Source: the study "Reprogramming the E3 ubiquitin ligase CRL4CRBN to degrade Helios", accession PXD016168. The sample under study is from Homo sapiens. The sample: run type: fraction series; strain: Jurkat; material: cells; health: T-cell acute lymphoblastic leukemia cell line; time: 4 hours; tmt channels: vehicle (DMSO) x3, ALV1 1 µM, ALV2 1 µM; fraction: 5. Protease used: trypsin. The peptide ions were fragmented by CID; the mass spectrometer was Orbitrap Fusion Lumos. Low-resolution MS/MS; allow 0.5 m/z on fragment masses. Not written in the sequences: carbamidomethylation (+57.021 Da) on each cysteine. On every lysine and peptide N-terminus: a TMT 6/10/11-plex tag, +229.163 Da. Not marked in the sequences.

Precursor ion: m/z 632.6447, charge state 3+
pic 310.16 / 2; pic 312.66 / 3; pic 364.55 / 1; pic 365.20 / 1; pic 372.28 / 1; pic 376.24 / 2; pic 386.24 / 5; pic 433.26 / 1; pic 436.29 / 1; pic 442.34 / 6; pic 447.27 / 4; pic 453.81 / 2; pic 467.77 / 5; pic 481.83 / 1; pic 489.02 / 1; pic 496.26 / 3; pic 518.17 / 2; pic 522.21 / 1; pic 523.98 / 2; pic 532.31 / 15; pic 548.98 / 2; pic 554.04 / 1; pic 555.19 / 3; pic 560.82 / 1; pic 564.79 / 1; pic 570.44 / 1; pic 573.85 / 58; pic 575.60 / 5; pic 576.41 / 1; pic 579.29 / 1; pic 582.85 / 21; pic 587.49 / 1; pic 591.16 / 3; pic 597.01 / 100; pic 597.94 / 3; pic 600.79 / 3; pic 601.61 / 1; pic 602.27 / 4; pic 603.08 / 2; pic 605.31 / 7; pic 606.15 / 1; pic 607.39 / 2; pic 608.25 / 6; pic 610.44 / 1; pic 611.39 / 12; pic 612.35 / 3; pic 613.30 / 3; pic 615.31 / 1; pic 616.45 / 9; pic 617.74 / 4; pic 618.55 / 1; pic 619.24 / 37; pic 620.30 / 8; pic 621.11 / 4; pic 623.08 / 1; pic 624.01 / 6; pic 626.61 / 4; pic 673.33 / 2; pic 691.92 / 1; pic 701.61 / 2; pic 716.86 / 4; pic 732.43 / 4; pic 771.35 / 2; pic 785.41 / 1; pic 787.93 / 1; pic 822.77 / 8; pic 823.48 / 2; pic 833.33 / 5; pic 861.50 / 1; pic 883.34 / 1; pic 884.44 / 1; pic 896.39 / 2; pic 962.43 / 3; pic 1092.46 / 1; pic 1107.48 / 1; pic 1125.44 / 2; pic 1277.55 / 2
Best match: EHQFYETLPAEM(ox)R, probability 99%
Monoisotopic mass: 1894.9086 Da
Mass error: +1.9 ppm
Bond coverage: 7 of 12
Protein: Inositol hexakisphosphate kinase 2 (IP6K2, Q9UHH9)
Protein's organism: Homo sapiens
Residues the ladder does not order: E1-H2, P9-R13
Annotated peaks:
573.85  b7-H2O^2+
619.24  y5
582.85  b7^2+
532.31  b6^2+
620.30  y5 13C
467.77  b5^2+
386.24  b4^2+
833.33  y7
602.27  y5-NH3
732.43  y6
312.66  b3^2+
962.43  y8
496.26  b2
771.35  b4
1125.44  y9
310.16  y5^2+